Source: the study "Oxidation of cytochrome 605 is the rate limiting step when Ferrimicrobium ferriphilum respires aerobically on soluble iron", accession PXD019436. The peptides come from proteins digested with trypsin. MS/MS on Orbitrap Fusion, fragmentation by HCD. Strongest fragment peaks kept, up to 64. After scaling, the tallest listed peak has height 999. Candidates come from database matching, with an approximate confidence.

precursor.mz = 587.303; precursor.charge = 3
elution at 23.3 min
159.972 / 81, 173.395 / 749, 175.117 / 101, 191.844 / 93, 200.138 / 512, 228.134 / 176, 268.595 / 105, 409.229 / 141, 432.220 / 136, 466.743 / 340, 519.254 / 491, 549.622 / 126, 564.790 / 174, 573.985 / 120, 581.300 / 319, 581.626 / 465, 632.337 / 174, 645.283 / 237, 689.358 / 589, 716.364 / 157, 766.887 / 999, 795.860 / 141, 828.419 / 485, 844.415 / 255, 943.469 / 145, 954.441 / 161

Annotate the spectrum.
y1 175.12
y4 432.22
y5 519.25
y6 632.34
y7 689.36
y8 2+ 409.23
y9 2+ 466.74
y13 2+ 716.36
y14 2+ 766.89
b2 228.13
b7 828.42
b10 2+ 564.79
a2 200.14
parent-H2O 3+ 581.30
parent-NH3 3+ 581.63

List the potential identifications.
NLTIRDN(+0.98)DKGLSAGER, probability 99%

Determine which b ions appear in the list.
b2, b7 and b10.

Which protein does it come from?
RNA polymerase-binding transcription factor CarD (carD, A0A0D8FXJ4), residues 110 to 125.

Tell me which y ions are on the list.
y1, y4, y5, y6, y7, y8, y9, y13 and y14.